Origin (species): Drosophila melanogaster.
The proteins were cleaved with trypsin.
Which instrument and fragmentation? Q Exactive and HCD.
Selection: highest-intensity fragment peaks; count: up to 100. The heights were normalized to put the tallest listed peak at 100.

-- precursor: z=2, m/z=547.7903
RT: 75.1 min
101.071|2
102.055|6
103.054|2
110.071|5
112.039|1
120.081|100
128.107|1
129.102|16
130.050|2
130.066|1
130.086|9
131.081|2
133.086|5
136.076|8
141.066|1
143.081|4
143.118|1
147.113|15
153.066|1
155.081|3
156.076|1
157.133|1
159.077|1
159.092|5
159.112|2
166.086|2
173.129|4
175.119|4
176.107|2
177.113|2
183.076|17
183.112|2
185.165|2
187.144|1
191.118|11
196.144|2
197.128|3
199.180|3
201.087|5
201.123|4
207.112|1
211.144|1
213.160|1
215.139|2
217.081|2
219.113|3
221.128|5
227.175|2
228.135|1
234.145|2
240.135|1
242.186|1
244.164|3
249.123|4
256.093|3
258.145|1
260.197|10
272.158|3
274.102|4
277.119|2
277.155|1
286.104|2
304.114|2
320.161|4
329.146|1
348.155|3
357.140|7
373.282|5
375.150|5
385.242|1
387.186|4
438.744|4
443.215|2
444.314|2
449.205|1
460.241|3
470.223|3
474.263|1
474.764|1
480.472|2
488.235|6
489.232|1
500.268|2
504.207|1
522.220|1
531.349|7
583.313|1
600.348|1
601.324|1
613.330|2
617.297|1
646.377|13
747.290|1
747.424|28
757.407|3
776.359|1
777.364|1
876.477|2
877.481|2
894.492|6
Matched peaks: 147.113 y1 +K, 260.197 y2 +L, 373.282 y3 +L, 444.314 y4 +A, 531.349 y5 +S, 646.377 y6 +D, 747.424 y7 +T, 894.492 y8 +F, 130.050 b1 +[+42.0106]-S, 201.087 b2 +A, 348.155 b3 +F, 449.205 b4 +T, 129.102 y1-H2O, 130.086 y1-NH3, 242.186 y2-H2O, 876.477 y8-H2O, 438.744 y8-H2O++, 474.263 y9-H2O++, 183.076 b2-H2O, 102.055 a1, 320.161 a3, 131.081 internal SA-CO, 141.066 internal SA-H2O, 159.077 internal SA, 191.118 internal AF-CO, 199.180 internal LL-CO, 217.081 internal TD, 219.113 internal AF, 221.128 internal FT-CO, 227.175 internal LL, 249.123 internal FT, 256.093 internal DSA-H2O, 272.158 internal SAL, 274.102 internal DSA, 286.104 internal TDS-H2O, 304.114 internal TDS, 375.150 internal TDSA, 385.242 internal SALL, 387.186 internal DSAL, 120.081 immonium F, 877.481 y8-H2O isotope
Candidates:
* [+42.0106]-SAFTDSALLK (prob. 0.99)
Elemental formula: C49H79N11O17
Calculated monoisotopic mass: 1093.5655 Da
Share of listed intensity explained: 70%
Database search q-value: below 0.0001
Order not fixed by the main ion series: none